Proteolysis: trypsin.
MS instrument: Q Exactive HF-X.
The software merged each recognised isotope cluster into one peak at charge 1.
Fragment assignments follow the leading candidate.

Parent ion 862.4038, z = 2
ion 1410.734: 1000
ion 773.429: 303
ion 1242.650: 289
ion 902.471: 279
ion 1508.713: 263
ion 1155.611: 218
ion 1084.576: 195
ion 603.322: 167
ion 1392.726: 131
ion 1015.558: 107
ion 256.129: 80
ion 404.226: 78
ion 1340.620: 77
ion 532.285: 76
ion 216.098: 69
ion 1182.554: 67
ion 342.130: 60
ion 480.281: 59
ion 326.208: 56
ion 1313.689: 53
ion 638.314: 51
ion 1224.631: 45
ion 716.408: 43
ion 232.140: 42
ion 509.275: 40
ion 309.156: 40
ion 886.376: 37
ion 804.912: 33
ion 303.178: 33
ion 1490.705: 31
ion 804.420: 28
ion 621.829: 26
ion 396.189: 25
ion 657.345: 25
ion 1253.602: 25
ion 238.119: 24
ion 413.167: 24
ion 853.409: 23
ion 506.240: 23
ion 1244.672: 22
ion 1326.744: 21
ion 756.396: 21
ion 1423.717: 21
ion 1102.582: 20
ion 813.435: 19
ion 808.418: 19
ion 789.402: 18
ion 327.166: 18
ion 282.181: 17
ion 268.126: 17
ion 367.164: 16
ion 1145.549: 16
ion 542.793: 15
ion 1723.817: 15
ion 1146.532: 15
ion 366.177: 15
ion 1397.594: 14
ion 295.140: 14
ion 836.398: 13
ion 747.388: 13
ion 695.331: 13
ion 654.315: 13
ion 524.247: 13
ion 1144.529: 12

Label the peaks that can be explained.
{"y2": 232.140, "y3": 303.178, "y4": 404.226, "y5": 532.285, "y6": 603.322, "y7": 716.408, "y8": 773.429, "y9": 902.471, "y10": 1015.558, "y11": 1182.554, "y12": 1253.602, "y13": 1340.620, "y15": 1508.713, "b2": 216.098, "y8-NH3": 756.396, "y11-H3PO4": 1084.576, "y11-H3PO4++": 542.793, "y12-H3PO4": 1155.611, "y13-H3PO4": 1242.650, "y13-H3PO4++": 621.829, "y14-H3PO4": 1313.689, "y14-H3PO4++": 657.345, "y15-H3PO4": 1410.734, "y15-H2O": 1490.705, "b3-H2O": 295.140, "b4-H2O": 366.177, "b4-NH3": 367.164, "b6-H2O": 524.247, "precursor-H2O++": 853.409, "PAS-H2O internal": 238.119, "PAS internal": 256.129, "PASA internal": 327.166}

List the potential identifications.
NTPASAS[Phospho]LEGLAQTAGR (confidence 99%)

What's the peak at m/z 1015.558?
What appears at m/z 1015.558 is y10, namely the last 10 residues (LEGLAQTAGR), charge 1+.

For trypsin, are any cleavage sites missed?
There are none.

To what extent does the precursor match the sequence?
The calculated value is m/z 862.4042, and the resulting error is -0.4 ppm.

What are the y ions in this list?
y2, y3, y4, y5, y6, y7, y8, y9, y10, y11, y12, y13 and y15.